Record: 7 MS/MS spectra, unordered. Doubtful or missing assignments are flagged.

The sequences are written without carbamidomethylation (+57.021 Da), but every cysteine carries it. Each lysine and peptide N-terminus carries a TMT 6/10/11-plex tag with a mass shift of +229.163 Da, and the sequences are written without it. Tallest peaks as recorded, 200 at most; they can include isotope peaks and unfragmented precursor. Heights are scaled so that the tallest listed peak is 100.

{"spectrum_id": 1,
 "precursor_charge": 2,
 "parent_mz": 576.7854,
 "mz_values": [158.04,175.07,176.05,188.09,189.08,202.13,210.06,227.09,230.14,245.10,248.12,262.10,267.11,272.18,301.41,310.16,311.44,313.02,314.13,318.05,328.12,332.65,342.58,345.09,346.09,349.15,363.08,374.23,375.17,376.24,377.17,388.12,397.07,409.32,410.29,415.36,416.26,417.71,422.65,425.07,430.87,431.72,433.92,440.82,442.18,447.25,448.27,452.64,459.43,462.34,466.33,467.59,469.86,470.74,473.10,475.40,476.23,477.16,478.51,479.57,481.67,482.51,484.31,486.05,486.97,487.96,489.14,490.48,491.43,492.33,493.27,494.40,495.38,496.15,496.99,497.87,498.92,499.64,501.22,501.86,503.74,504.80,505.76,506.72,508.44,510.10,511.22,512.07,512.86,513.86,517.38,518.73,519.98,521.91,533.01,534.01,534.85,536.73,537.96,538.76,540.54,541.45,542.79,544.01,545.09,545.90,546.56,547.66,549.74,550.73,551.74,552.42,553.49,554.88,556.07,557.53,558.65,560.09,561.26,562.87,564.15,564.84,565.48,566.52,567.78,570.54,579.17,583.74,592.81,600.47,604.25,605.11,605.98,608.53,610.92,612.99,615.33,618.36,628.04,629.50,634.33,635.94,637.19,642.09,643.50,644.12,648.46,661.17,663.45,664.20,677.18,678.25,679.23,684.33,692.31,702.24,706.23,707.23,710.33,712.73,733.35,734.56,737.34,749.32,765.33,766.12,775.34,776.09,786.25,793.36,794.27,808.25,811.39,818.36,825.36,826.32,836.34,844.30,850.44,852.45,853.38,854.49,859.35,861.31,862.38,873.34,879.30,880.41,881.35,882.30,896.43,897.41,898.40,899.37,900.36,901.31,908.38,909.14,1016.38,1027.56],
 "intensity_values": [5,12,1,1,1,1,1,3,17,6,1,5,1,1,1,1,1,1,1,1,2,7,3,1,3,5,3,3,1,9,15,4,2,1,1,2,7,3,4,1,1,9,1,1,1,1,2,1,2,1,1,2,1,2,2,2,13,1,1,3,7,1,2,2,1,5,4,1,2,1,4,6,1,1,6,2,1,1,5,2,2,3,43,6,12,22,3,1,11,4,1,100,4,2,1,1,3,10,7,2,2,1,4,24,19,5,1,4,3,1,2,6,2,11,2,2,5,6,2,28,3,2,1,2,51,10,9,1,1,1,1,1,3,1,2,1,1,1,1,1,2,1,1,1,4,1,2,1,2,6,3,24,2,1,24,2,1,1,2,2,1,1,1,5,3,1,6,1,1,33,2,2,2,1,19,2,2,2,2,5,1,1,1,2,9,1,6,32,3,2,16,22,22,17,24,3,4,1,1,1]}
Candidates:
1. FVS(ph)FTSR, very high
Calculated monoisotopic mass: 1151.5579 Da; Species: Homo sapiens
Peak identities: 158.04 y_1-NH3 | 175.07 y_1 | 245.10 y_2-NH3 | 262.10 y_2 | 346.09 y_3-NH3 | 349.15 a_1 | 363.08 y_3 | 377.17 b_1 | 476.23 b_2 | 477.16 b_2 isotope | 510.10 y_4 | 511.22 y_4 isotope | 567.78 precursor-H2O++ | 579.17 y_5-H3PO4 | 677.18 y_5 | 678.25 y_6-H3PO4 | 679.23 y_6-H3PO4 isotope | 692.31 b_4-H3PO4 | 793.36 b_5-H3PO4 | 794.27 b_5-H3PO4 isotope | 880.41 b_6-H3PO4 | 881.35 b_6-H3PO4 isotope

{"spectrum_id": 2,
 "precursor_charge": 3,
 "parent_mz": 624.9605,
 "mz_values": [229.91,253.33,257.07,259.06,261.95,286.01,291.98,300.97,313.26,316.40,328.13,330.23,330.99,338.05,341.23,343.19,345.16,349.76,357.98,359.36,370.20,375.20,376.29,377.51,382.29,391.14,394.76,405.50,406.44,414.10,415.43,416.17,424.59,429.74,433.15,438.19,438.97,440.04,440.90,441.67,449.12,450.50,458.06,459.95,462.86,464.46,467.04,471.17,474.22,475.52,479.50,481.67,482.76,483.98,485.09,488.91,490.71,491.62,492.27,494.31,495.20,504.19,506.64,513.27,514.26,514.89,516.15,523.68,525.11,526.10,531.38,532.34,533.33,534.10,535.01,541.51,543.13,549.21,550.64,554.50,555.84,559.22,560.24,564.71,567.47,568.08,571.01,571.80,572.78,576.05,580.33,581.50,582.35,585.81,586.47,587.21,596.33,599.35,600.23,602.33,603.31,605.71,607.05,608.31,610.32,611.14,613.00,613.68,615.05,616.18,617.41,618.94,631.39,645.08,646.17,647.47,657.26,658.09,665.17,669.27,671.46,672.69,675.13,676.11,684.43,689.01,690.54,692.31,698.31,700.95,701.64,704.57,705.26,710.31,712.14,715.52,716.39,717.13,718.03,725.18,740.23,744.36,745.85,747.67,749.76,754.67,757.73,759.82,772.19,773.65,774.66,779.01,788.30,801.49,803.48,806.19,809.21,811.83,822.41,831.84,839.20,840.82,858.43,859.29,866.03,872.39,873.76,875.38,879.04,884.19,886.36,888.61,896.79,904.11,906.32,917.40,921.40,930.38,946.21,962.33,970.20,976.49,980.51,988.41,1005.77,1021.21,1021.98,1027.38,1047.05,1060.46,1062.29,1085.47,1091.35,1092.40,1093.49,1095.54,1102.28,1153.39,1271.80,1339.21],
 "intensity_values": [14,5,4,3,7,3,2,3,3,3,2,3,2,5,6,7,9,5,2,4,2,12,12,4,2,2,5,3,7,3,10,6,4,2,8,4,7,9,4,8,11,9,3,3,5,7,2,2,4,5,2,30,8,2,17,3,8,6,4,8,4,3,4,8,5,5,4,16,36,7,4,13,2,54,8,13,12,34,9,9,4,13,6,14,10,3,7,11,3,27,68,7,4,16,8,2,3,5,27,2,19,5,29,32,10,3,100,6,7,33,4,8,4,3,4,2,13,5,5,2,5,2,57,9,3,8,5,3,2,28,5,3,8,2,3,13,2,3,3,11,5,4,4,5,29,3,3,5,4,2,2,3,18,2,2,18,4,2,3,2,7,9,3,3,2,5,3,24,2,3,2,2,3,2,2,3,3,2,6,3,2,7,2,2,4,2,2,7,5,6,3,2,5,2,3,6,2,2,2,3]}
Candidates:
1. HFSES(ph)TSIDNALSR, low
2. HFS(ph)ESTSIDNALSR, low
Species: Homo sapiens
Peak identities (best match): 375.20 y_3 | 449.12 b_5++ | 494.31 b_7-H3PO4++ | 534.10 b_7-H2O++ | 543.13 b_7++ or y_5-NH3 | 550.64 b_8-H3PO4++ | 600.23 b_8++ | 608.31 b_9-H3PO4++ | 657.26 b_9++ or y_6-H2O | 675.13 y_6 | 676.11 y_6 isotope | 700.95 b_11-H3PO4++ | 749.76 b_11++ | 788.30 y_7 | 806.19 b_12++ | 840.82 b_13-H2O++ | 875.38 y_8 | 976.49 y_9

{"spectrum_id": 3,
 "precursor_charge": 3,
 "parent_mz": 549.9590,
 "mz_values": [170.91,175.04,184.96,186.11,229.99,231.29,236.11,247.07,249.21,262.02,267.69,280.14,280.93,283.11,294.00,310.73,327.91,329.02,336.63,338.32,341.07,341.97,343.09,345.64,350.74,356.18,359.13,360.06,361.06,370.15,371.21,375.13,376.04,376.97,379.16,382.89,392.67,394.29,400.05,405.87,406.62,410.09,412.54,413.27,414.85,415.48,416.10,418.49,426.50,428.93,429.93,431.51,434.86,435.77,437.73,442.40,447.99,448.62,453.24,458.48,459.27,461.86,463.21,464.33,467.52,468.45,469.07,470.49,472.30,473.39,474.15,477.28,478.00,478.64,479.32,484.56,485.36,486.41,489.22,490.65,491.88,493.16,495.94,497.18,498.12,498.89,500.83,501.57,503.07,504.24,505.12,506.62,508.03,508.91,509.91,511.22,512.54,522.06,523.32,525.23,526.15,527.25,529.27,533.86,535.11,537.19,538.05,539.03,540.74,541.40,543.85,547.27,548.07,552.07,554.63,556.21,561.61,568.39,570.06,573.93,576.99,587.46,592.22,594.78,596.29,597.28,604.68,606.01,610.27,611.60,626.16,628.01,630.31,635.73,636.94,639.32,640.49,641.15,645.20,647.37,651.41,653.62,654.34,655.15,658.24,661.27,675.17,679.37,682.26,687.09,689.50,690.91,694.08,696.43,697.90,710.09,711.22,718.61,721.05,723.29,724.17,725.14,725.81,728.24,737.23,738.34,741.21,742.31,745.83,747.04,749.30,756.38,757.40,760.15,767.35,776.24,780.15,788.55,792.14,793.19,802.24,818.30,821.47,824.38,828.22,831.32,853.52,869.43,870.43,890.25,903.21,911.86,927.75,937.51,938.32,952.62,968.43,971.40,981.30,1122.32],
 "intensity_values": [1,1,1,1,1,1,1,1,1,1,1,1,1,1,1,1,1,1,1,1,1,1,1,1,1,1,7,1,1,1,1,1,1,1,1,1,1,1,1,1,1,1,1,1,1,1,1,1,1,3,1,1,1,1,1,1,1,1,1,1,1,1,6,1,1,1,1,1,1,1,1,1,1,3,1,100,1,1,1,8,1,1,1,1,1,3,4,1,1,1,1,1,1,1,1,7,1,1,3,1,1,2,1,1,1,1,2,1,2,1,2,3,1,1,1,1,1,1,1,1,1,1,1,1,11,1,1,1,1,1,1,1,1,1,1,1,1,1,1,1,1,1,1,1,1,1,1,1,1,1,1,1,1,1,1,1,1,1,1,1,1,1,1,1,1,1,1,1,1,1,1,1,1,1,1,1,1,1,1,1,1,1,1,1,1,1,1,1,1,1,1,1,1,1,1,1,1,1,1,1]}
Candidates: not identified

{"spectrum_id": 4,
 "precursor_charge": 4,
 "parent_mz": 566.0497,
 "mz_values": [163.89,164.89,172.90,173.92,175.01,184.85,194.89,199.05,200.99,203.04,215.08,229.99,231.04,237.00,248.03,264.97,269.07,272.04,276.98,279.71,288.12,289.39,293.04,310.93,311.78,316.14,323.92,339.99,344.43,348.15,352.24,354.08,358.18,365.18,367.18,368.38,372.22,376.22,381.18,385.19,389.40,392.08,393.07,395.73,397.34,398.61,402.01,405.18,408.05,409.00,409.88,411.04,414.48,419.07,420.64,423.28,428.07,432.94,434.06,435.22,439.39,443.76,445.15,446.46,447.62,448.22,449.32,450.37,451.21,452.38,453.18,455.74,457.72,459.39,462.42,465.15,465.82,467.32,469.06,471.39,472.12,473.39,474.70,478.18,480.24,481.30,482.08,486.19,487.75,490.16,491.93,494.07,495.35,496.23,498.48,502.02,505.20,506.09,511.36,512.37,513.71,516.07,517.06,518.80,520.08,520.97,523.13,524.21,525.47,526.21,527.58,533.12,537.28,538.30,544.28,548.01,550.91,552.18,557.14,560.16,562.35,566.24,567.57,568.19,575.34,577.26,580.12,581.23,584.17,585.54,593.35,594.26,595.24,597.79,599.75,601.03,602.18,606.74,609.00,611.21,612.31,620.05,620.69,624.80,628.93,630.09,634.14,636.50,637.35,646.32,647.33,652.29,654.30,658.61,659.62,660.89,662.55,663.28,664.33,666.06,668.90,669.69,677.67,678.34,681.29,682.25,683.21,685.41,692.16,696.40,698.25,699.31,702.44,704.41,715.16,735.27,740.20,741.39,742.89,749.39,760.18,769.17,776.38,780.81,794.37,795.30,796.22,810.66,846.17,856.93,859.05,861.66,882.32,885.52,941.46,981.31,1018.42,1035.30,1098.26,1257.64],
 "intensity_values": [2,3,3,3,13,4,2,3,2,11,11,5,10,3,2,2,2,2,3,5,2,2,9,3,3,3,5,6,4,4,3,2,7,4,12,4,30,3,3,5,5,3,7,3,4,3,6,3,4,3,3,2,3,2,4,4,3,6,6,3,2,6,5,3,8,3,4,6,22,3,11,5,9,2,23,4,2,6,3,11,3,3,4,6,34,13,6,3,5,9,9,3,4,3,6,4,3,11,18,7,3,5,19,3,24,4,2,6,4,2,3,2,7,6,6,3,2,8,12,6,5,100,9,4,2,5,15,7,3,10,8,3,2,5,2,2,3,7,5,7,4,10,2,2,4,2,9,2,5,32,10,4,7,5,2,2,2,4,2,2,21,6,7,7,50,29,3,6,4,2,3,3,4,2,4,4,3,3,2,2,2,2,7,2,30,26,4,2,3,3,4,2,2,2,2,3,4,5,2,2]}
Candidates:
1. HLPS(ph)PPTLDSIITEYLR, high
Calculated monoisotopic mass: 2260.1707 Da; Species: Homo sapiens
Peak identities: 175.01 y_1 | 288.12 y_2 | 367.18 b_1 | 368.38 b_1 isotope | 372.22 b_5-H3PO4++ | 420.64 b_6-H3PO4++ | 451.21 y_3 | 452.38 y_3 isotope | 471.39 b_7-H3PO4++ | 480.24 b_2 | 481.30 b_2 isotope | 520.08 b_7++ | 577.26 b_3 | 580.12 y_4 | 581.23 y_4 isotope | 628.93 b_10-H3PO4++ | 646.32 b_4-H3PO4 | 647.33 b_4-H3PO4 isotope | 663.28 y_5-H2O | 664.33 y_5-H2O isotope | 668.90 b_10-H2O++ | 681.29 y_5 | 682.25 y_5 isotope | 685.41 b_11-H3PO4++ | 776.38 y_6-H2O | 794.37 y_6 | 856.93 b_14-H3PO4++ | 941.46 b_7-H3PO4

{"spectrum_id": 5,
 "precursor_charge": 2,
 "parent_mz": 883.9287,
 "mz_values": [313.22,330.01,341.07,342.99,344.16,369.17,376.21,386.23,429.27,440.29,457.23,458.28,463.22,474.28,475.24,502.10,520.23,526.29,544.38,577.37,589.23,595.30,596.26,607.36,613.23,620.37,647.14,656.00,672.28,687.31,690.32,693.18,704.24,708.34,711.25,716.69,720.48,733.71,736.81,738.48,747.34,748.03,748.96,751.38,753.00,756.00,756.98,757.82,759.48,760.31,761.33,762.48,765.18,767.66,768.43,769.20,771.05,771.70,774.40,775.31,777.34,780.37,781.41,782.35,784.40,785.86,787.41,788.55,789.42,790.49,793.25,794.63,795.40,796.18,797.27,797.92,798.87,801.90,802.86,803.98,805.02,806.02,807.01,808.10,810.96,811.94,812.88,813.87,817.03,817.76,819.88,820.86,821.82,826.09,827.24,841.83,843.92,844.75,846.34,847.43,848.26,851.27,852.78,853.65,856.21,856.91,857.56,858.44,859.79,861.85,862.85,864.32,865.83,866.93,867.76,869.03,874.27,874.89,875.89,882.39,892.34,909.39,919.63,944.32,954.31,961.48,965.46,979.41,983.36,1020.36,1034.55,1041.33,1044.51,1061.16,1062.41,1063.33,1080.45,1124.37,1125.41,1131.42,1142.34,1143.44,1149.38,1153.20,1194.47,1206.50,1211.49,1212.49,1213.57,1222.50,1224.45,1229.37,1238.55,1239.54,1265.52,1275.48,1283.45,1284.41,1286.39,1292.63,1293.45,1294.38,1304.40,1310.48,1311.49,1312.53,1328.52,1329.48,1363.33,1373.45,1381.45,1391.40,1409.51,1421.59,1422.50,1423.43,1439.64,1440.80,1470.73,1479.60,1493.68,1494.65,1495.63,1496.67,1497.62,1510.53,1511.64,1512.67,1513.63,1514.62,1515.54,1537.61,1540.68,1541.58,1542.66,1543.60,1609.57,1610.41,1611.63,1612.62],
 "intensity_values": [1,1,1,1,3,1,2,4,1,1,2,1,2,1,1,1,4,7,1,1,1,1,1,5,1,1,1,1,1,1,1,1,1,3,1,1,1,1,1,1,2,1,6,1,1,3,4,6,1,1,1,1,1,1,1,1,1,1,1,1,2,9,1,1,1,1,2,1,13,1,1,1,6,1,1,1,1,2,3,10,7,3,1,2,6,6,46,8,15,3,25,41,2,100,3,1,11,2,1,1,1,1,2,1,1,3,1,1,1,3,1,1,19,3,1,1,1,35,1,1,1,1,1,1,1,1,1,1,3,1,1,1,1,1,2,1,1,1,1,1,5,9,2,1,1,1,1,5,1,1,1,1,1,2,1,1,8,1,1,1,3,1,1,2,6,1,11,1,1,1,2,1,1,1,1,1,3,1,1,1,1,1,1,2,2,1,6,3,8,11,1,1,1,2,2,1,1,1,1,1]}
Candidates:
1. RAS(ph)CTSSTSGSK, moderate
2. RASCTS(ph)STSGSK, very low
Species: Homo sapiens
Peak identities (best match): 376.21 y_1 | 386.23 b_1 | 520.23 y_3 | 526.29 b_3-H3PO4 | 708.34 y_5 | 777.34 y_6-H2O | 795.40 y_6 | 874.89 precursor-H2O++ | 1142.34 b_8-H2O | 1143.44 y_9 or b_8-NH3 | 1212.49 y_10-H3PO4 | 1213.57 y_10-H3PO4 isotope | 1283.45 y_11-H3PO4 | 1284.41 y_11-H3PO4 isotope | 1310.48 y_10 | 1381.45 y_11

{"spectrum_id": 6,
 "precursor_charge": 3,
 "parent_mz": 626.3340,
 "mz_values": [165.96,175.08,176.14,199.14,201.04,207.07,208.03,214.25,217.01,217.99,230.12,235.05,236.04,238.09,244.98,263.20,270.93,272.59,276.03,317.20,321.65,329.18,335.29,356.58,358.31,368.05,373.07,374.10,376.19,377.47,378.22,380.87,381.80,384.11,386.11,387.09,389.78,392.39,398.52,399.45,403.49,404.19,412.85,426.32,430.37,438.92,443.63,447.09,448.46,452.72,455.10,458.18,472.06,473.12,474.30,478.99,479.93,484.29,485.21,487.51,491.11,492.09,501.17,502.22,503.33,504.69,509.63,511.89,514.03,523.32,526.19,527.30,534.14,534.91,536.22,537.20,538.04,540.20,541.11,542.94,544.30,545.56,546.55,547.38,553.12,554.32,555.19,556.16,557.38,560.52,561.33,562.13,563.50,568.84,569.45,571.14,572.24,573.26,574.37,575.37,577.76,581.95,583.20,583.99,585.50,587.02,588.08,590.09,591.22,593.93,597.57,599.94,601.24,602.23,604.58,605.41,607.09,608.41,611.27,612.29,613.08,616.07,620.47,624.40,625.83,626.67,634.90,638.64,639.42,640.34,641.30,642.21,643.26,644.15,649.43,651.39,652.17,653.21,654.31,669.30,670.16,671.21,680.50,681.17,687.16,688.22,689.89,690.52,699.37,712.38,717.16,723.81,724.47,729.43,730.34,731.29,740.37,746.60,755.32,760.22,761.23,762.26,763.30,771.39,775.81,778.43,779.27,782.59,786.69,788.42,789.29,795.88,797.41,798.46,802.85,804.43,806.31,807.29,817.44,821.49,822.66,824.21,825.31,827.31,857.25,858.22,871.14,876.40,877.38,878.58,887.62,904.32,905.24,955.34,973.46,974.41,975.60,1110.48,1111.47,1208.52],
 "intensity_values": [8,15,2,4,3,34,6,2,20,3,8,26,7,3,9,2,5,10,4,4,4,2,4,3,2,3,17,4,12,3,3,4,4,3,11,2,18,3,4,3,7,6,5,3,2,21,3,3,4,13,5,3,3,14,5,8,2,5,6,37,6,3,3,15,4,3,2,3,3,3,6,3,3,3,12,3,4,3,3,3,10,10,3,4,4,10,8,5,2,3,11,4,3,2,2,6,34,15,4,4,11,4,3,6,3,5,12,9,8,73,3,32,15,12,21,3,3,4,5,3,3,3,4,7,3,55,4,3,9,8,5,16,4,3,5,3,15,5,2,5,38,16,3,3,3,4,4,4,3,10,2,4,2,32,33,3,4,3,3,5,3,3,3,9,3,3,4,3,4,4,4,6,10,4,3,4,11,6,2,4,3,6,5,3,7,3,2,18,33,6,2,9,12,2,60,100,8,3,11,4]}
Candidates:
1. S(ph)SSVPHPFQVTLLR, low
2. SS(ph)SVPHPFQVTLLR, very low
3. SSS(ph)VPHPFQVTLLR, very low
Species: Homo sapiens
Peak identities (best match): 175.08 y_1 | 386.11 b_2-H3PO4 | 387.09 b_2-H3PO4 isotope | 438.92 y_7++ | 452.72 b_6++ or b_7-H3PO4++ | 473.12 b_3-H3PO4 | 474.30 b_3-H3PO4 isotope | 487.51 y_8++ | 502.22 y_4 | 503.33 y_4 isotope | 571.14 b_3 | 572.24 b_4-H3PO4 | 573.26 b_4-H3PO4 isotope | 593.93 precursor-H3PO4+++ | 601.24 y_5 | 604.58 y_10++ | 639.42 b_10-H3PO4++ | 642.21 a_4 | 652.17 b_4-H2O | 653.21 b_4-H2O isotope | 669.30 b_5-H3PO4 | 670.16 b_4 | 671.21 b_4 isotope | 712.38 y_6-NH3 | 729.43 y_6 | 802.85 b_13-H3PO4++ | 806.31 b_6-H3PO4 | 807.29 b_6-H3PO4 isotope | 876.40 y_7 | 904.32 b_6 | 973.46 y_8

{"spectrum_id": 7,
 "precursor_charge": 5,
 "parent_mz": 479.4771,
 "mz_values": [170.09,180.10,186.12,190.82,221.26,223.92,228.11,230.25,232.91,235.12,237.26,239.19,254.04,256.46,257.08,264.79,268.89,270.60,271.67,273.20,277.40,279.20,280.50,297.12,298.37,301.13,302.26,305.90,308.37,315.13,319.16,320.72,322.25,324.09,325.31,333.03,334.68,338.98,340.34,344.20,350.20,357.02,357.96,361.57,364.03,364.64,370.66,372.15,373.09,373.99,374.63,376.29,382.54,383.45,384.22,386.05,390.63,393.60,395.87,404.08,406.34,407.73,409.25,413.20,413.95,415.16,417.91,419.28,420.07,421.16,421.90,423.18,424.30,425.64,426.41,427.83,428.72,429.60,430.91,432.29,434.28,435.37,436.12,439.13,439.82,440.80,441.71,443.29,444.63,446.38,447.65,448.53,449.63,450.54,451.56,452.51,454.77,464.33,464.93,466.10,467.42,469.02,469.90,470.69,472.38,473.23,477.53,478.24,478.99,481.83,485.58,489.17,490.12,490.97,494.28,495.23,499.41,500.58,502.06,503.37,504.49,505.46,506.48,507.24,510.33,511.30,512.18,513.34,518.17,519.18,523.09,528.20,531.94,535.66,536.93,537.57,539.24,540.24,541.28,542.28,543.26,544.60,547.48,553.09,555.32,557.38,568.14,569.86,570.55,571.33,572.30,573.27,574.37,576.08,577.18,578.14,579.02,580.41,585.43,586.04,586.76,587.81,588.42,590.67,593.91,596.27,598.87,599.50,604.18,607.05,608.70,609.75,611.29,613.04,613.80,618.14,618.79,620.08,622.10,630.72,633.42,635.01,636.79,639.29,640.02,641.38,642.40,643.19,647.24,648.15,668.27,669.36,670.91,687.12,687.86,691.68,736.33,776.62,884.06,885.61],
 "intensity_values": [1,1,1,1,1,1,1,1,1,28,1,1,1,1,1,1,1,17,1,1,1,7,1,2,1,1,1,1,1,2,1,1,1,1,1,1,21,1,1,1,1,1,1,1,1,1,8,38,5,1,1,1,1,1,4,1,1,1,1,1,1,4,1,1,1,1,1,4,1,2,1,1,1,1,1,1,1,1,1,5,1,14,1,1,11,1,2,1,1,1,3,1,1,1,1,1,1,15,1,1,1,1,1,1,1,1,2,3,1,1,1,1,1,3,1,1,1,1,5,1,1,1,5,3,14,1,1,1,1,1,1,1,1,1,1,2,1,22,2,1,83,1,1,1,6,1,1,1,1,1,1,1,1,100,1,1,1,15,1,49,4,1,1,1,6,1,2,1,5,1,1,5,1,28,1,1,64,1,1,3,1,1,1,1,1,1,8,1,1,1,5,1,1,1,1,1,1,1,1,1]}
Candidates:
1. AAPAQVRPPS(ph)PGNIRPVK, very high
Calculated monoisotopic mass: 2392.3510 Da; Species: Homo sapiens
Peak identities: 235.12 b_3++ | 270.60 b_4++ | 334.68 b_5++ | 372.15 b_2 | 373.09 b_2 isotope | 540.24 b_4 | 541.28 b_4 isotope | 543.26 y_12+++ | 576.08 y_13+++ | 586.04 y_14-H3PO4+++ | 593.91 b_10-H3PO4++ | 618.79 y_14+++ | 642.40 b_11-H3PO4++ or y_15+++ | 668.27 b_5 | 669.36 b_5 isotope

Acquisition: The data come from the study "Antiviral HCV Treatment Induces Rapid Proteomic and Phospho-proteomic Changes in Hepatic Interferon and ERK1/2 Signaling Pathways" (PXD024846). Organism(s): Homo sapiens. Lysates reduced, alkylated, methanol/chloroform precipitated, LysC/trypsin digested, TMT10plex labelled, pooled; Fe-NTA phosphopeptide enrichment; nanoLC C18 Orbitrap, SPS-MS3 (HCD) and a second HCD-MS2 ion-trap analysis. Run on Orbitrap Fusion. Fragment m/z values are accurate only to about 0.5.